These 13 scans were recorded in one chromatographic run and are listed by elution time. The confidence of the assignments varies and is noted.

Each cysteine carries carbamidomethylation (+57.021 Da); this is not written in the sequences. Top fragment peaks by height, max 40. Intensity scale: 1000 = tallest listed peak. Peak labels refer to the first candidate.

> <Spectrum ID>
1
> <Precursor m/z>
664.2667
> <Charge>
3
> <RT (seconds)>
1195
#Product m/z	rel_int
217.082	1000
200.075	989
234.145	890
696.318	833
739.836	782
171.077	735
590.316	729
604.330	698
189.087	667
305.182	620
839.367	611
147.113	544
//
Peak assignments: 147.113 y1+ | 234.145 y2+ | 305.182 y3+ | 604.330 y6+ | 696.318 y13++ | 739.836 y14++ | 217.082 b2+ | 189.087 a2+
Best match: TDDT(+79.97)SGEDNDEKEAVASK, 55% or TDDTS(+79.97)GEDNDEKEAVASK, 15% or T(+79.97)DDTSGEDNDEKEAVASK, 15%
Protein match: Nuclear receptor corepressor 2 (NCOR2, Q9Y618)
Protein positions: 550-567

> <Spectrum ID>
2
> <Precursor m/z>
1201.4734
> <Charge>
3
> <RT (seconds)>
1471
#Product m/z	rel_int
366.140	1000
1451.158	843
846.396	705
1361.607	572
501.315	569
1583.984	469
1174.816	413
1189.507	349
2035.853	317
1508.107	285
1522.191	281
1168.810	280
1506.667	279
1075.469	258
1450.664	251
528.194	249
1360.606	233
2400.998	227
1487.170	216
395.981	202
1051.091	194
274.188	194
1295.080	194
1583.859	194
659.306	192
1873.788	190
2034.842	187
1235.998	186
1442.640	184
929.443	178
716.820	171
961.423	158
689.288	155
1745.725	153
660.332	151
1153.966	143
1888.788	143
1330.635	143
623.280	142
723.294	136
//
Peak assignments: 274.188 y2+ | 660.332 y5+ | 846.396 y7+ | 961.423 y8+ | 1075.469 y9+ | 1189.507 y10+ | 659.306 y11++ | 716.820 y12++ | 1153.966 y20++ | 623.280 b5+ | 1745.725 y15-NH3+ | 1873.788 y16-H2O+ | 1168.810 prec-H3PO4+++
Best match: ELEHNAEET(+79.97)YGENDENTDDKNNDGEEQEVR, 45% or ELEHNAEETY(+79.97)GENDENTDDKNNDGEEQEVR, 35% or ELEHNAEETYGENDENT(+79.97)DDKNNDGEEQEVR, 5%
Protein match: Golgi integral membrane protein 4 (GOLIM4, O00461)
Protein positions: 632-661

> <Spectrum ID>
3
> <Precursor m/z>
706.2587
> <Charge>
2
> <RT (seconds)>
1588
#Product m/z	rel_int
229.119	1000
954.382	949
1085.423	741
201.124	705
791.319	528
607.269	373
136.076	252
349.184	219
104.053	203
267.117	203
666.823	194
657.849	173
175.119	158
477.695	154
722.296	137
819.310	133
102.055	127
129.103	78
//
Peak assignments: 175.119 y1+ | 349.184 y3+ | 607.269 y5+ | 722.296 y6+ | 229.119 b2+ | 791.319 y7-H3PO4+ | 954.382 y8-H3PO4+ | 477.695 y8-H3PO4++ | 1085.423 y9-H3PO4+ | 201.124 a2+ | 102.055 immonium E | 104.053 immonium M | 136.076 immonium Y
Best match: VEMYS(+79.97)DEESSR, 99%
Calculated mass: 1410.5010 Da
Mass error: +1.3 ppm
Protein match: Zinc finger protein Eos (IKZF4, Q9H2S9)
Protein positions: 101-111

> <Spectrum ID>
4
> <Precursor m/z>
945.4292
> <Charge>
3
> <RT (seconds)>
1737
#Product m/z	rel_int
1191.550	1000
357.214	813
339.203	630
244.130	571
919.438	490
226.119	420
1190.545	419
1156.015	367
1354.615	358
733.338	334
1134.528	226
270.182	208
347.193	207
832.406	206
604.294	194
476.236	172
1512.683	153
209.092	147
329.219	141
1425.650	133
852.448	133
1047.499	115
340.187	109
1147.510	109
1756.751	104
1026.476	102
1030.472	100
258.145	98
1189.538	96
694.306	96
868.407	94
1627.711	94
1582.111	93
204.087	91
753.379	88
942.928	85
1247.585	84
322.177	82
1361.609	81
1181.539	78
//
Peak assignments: 347.193 y3+ | 476.236 y4+ | 604.294 y5+ | 733.338 y6+ | 832.406 y7+ | 919.438 y8+ | 1047.499 y9+ | 1134.528 y10+ | 1191.550 y11+ | 1354.615 y12+ | 1425.650 y13+ | 1512.683 y14+ | 1627.711 y15+ | 1756.751 y16+ | 942.928 y17++ | 244.130 b2+ | 357.214 b3+ | 258.145 y2-H2O+ | 1030.472 y9-NH3+ | 226.119 b2-H2O+ | 339.203 b3-H2O+ | 340.187 b3-NH3+ | 753.379 b7-H3PO4+ | 852.448 b8-H3PO4+ | 1190.545 b10-NH3+ | 329.219 a3+
Best match: DKLPST(+79.97)EVKEDSAYGSQSVEQEAEK, 60% or DKLPS(+79.97)TEVKEDSAYGSQSVEQEAEK, 40%
Protein match: Isoform 4 of Nuclear factor NF-kappa-B p100 subunit (NFKB2, Q00653-4)
Protein positions: 854-878

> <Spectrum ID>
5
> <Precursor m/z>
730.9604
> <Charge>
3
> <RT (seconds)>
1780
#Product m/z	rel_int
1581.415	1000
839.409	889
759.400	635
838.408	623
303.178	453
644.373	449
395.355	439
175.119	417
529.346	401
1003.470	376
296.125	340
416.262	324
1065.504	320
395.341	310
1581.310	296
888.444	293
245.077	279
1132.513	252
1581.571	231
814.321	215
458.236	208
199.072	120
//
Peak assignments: 175.119 y1+ | 303.178 y2+ | 416.262 y3+ | 529.346 y4+ | 644.373 y5+ | 759.400 y6+ | 888.444 y7+ | 1003.470 y8+ | 1132.513 y9+ | 245.077 int DE
Best match: KTSS(+79.97)DDESEEDEDDLLQR, 30% or KTSSDDES(+79.97)EEDEDDLLQR, 25% or KTS(+79.97)SDDESEEDEDDLLQR, 25% or KT(+79.97)SSDDESEEDEDDLLQR, 15%
Protein match: U3 small nucleolar RNA-associated protein 18 homolog (UTP18, Q9Y5J1)
Protein positions: 203-220

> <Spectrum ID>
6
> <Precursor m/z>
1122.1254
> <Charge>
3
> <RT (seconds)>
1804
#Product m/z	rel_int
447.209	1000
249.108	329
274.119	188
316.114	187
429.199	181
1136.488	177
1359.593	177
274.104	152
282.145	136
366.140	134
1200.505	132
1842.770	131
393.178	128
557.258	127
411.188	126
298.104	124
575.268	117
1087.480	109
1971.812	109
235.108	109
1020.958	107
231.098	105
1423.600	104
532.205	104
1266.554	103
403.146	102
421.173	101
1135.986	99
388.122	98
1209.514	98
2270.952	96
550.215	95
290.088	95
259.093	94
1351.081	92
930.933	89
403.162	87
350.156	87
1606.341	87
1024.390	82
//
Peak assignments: 249.108 y2+ | 350.156 y3+ | 447.209 y4+ | 575.268 y5+ | 930.933 y16++ | 235.108 b2+ | 421.173 b4+ | 550.215 b5+ | 231.098 y2-H2O+ | 429.199 y4-H2O+ | 557.258 y5-H2O+ | 1087.480 y19-H3PO4++ | 1209.514 y21-H3PO4++ | 1423.600 y25-H3PO4++ | 274.119 b3-H2O+ | 403.162 b4-H2O+ | 532.205 b5-H2O+ | 393.178 a4+ | 259.093 int EE | 274.104 int SGE | 298.104 int GEE-H2O | 316.114 int GEE | 403.146 int SGEE
Best match: FSGEEGEIEDDES(+79.97)GTENREEKDNIQPTTE, 85%
Calculated mass: 3363.3424 Da
Mass error: +3.6 ppm
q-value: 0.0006
Protein match: Thyroid hormone receptor-associated protein 3 (THRAP3, Q9Y2W1)
Protein positions: 927-955

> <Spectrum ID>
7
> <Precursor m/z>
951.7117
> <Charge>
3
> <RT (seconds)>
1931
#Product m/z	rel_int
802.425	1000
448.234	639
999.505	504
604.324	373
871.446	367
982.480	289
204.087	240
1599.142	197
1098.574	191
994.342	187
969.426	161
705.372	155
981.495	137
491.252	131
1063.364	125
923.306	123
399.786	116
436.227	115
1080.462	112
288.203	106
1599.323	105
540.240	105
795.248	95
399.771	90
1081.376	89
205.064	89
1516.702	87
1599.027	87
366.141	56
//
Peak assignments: 288.203 y2+ | 448.234 y3+ | 604.324 y5+ | 705.372 y6+ | 802.425 y7+ | 969.426 y8+ | 205.064 b2+ | 795.248 b8+ | 923.306 b9+ | 994.342 b10+ | 1081.376 b11+ | 871.446 y8-H3PO4+ | 436.227 y8-H3PO4++ | 999.505 y9-H3PO4+ | 1080.462 y9-NH3+ | 540.240 y9-H2O++ | 1098.574 y10-H3PO4+ | 1516.702 y14-H3PO4+ | 1063.364 b11-H2O+
Best match: M(+15.99)GSDGESDQASGTSSDEVQS(+79.97)PTGVCLR, 99%
Calculated mass: 2852.1114 Da
Mass error: +0.7 ppm
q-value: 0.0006
Protein match: Cyclin-dependent kinase 17 (CDK17, Q00537)
Protein positions: 103-129

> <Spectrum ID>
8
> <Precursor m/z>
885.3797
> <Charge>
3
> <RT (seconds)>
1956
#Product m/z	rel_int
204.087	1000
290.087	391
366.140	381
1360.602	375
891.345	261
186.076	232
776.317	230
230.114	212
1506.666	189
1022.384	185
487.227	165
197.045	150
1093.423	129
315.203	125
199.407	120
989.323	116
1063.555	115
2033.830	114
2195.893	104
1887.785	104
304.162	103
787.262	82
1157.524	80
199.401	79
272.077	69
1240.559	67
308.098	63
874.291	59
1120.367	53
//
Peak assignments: 304.162 y2+ | 787.262 y6+ | 874.291 y7+ | 989.323 y8+ | 1120.367 y9+ | 230.114 b3+ | 1063.555 b11+ | 487.227 y4-H3PO4+ | 776.317 y7-H3PO4+ | 891.345 y8-H3PO4+ | 1022.384 y9-H3PO4+ | 1093.423 y10-H3PO4+
Best match: TAGINADGHLINTGQAMDSSDNS(+79.97)ER, 85%
Calculated mass: 2653.1076 Da
Mass error: +3.7 ppm
Protein match: Transcription factor Sp3 (SP3, Q02447)
Protein positions: 287-311

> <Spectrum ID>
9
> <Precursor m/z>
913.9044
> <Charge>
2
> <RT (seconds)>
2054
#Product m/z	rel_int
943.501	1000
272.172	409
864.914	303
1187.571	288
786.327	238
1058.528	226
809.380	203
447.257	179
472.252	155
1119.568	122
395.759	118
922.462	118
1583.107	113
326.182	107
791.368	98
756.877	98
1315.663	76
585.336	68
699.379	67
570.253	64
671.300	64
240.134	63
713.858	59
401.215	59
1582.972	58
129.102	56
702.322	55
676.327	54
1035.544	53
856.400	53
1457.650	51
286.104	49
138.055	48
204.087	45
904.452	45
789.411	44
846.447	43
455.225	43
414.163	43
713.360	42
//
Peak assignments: 272.172 y2+ | 401.215 y3+ | 472.252 y4+ | 585.336 y5+ | 699.379 y6+ | 846.447 y7+ | 943.501 y8+ | 1058.528 y9+ | 1187.571 y10+ | 1315.663 y11+ | 455.225 y4-NH3+ | 713.360 y12-H2O++ | 713.858 y12-NH3++ | 756.877 y13-H3PO4++ | 286.104 b3-H3PO4+ | 414.163 b4-H3PO4+ | 671.300 b6-H3PO4+ | 786.327 b7-H3PO4+ | 1457.650 b13-H3PO4+ | 864.914 prec-H3PO4++
Best match: SES(+79.97)QKEDPFNIAEPR, 85% or S(+79.97)ESQKEDPFNIAEPR, 10%
Calculated mass: 1825.7884 Da
Mass error: +3.2 ppm
Protein match: Zinc finger protein 281 (ZNF281, Q9Y2X9)
Protein positions: 618-632

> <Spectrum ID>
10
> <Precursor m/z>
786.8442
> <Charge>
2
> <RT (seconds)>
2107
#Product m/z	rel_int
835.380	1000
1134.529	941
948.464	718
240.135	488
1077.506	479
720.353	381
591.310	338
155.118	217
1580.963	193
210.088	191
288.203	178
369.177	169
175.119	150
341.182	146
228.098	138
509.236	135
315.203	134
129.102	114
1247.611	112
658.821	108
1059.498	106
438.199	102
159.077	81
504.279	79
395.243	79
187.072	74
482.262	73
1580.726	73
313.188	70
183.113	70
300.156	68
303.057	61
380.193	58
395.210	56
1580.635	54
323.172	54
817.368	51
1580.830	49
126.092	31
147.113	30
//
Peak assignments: 175.119 y1+ | 288.203 y2+ | 504.279 y4+ | 591.310 y5+ | 720.353 y6+ | 835.380 y7+ | 948.464 y8+ | 1077.506 y9+ | 1134.529 y10+ | 1247.611 y11+ | 159.077 b2+ | 817.368 y7-H2O+ | 1059.498 y9-H2O+ | 658.821 y12-H3PO4++ | 228.098 b3-H3PO4+ | 341.182 b4-H3PO4+ | 187.072 int GE | 300.156 int LGE
Best match: ASS(+79.97)LGEIDESSELR, 95%
Calculated mass: 1571.6716 Da
Mass error: +1.4 ppm
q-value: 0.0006
Protein match: Serine/threonine-protein kinase N2 (PKN2, Q16513)
Protein positions: 581-594

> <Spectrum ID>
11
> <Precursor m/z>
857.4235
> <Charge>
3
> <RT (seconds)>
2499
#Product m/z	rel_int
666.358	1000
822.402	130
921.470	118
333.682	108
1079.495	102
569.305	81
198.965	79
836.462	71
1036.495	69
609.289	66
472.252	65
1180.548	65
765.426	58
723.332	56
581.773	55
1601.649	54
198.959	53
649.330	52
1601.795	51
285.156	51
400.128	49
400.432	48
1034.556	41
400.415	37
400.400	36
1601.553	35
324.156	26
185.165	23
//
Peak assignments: 472.252 y4+ | 569.305 y5+ | 285.156 y5++ | 666.358 y6+ | 333.682 y6++ | 765.426 y7+ | 836.462 y8+ | 1079.495 y9+ | 1034.556 b11+ | 649.330 y6-NH3+ | 609.289 y11-H2O++ | 185.165 a2+ | 324.156 int PPE | 400.128 int GVY(+79.97)
Best match: VLPPEVADGGVVDSGVY(+79.97)AVPPPAER, 85%
Calculated mass: 2569.2465 Da
Mass error: +0.8 ppm
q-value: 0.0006
Protein match: Breast cancer anti-estrogen resistance protein 1 (BCAR1, P56945)
Protein positions: 394-418

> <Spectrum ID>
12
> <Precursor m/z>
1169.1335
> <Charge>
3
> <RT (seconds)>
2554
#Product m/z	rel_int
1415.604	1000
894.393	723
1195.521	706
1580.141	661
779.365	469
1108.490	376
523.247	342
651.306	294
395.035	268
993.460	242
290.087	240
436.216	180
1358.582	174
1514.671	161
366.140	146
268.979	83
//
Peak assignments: 436.216 y4+ | 523.247 y5+ | 651.306 y6+ | 779.365 y7+ | 894.393 y8+ | 993.460 y9+ | 1108.490 y10+ | 1195.521 y11+ | 1358.582 y12+ | 1415.604 y13+ | 1514.671 y14+
Best match: ATEDFLGS(+79.97)SSGYSSEDDYVGYSDVDQQSSSSR, 15% or ATEDFLGSS(+79.97)SGYSSEDDYVGYSDVDQQSSSSR, 15% or ATEDFLGSSS(+79.97)GYSSEDDYVGYSDVDQQSSSSR, 15% or ATEDFLGSSSGYS(+79.97)SEDDYVGYSDVDQQSSSSR, 15%

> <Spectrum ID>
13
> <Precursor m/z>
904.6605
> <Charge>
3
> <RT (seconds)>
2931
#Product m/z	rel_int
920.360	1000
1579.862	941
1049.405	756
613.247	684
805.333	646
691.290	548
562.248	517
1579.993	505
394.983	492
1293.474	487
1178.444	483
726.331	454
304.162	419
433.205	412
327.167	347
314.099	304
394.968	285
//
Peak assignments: 304.162 y2+ | 433.205 y3+ | 562.248 y4+ | 691.290 y5+ | 805.333 y6+ | 920.360 y7+ | 1049.405 y8+ | 1178.444 y9+ | 1293.474 y10+ | 613.247 b6-H3PO4+ | 726.331 b7-H3PO4+
Best match: GDS(+79.97)IEEILADS(+79.97)EDEEDNEEEER, 99%
Calculated mass: 2710.9532 Da
Mass error: +2.4 ppm
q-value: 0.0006
Protein match: RRP12-like protein (RRP12, Q5JTH9)
Protein positions: 1070-1091

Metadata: The biological material was derived from Homo sapiens. The sample: strain: U2OS; material: cells; genotype: stable HA-RelA expression; treatment: etoposide; dose: 50 µM; time: 30 min; medium: DMEM with 10% FBS; extract: anti-HA RelA immunoprecipitation, TiO2 phosphopeptide enrichment. The digesting enzyme was trypsin. Instrument used: Q Exactive HF. Fragmentation used: HCD.